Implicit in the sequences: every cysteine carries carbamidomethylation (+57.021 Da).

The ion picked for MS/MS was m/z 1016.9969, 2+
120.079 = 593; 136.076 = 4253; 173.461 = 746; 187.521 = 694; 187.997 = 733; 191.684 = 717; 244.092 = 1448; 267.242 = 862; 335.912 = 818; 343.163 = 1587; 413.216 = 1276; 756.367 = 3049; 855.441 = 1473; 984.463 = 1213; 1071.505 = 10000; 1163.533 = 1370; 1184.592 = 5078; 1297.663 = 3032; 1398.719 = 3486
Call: VNEYETLLSEVSQQHEK
Est. probability: 99%
PTMs: none | Monoisotopic mass: 2031.9749 Da | Precursor mass error: +2.1 ppm | Share of listed intensity explained: 85% | Bond coverage: 9 of 16 | Neutral mass: 2031.979 Da | Order not shown by the fragments: V1-E3, Y4-E5, S12-Q14, H15-K17
Assignments: imm(Y) (136.076), internal-NE (244.092), b3+ (343.163), y3+ (413.216), y6+ (756.367), y7+ (855.441), y8+ (984.463), y9+ (1071.505), y10+ (1184.592), y11+ (1297.663), y12+ (1398.719)

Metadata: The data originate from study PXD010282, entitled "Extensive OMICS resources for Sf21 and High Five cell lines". The study covers Spodoptera frugiperda and Trichoplusia ni. Conditions of this sample: strain: High Five; material: cells; extract: tryptic peptides, high pH reversed-phase prefractionated; method: MaxQuant Andromeda peak list, HCD FTMS. The proteins had been digested by trypsin. Charge deconvolution was applied to those fragments whose charge was readable.